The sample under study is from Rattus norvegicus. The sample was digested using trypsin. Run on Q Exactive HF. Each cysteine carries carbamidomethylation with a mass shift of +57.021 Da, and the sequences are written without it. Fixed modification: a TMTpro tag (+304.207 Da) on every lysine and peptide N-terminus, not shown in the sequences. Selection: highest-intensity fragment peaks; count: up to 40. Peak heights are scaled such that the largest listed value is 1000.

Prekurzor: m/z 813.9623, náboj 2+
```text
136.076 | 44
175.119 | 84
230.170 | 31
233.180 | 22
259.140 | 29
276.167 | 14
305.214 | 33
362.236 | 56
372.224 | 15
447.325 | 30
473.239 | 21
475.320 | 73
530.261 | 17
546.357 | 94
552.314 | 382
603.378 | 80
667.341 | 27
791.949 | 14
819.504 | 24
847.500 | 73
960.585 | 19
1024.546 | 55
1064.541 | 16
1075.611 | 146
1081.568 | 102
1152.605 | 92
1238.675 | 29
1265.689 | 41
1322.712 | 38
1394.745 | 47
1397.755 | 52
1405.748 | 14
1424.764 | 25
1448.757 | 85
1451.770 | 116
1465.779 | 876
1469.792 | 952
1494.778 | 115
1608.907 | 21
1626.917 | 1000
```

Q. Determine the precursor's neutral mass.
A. 1625.910 Da, where the mass equals 2 times (m/z − 1.00728).

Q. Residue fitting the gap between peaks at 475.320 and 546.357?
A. The residue mass of alanine (A) is 71.037, which matches the gap of 71.037.

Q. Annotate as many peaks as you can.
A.
  175.119 y1
  276.167 y2
  552.314 y4
  667.341 y5
  1024.546 y8
  1081.568 y9
  1152.605 y10
  1265.689 y11
  362.236 b1
  475.320 b2
  546.357 b3
  603.378 b4
  847.500 b6
  960.585 b7
  1075.611 b8
  1238.675 b9
  259.140 y2-NH3
  372.224 y3-NH3
  1064.541 y9-NH3
  447.325 a2
  819.504 a6
  1626.917 precursor
  473.239 internal-PFLD
  136.076 imm(Y)
  305.214 cleaved tag

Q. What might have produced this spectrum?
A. GLAGPFLDYLTR
Reliability: 0.99

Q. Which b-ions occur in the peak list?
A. b1, b2, b3, b4, b6, b7, b8 and b9.

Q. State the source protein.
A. RAS protein activator like 1 (Rasal1, D3ZHY9), residues 316 to 327.

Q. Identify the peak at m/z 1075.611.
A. m/z: 1075.611 | Ion: b8 | Description: the first 8 residues (GLAGPFLD), charge 1+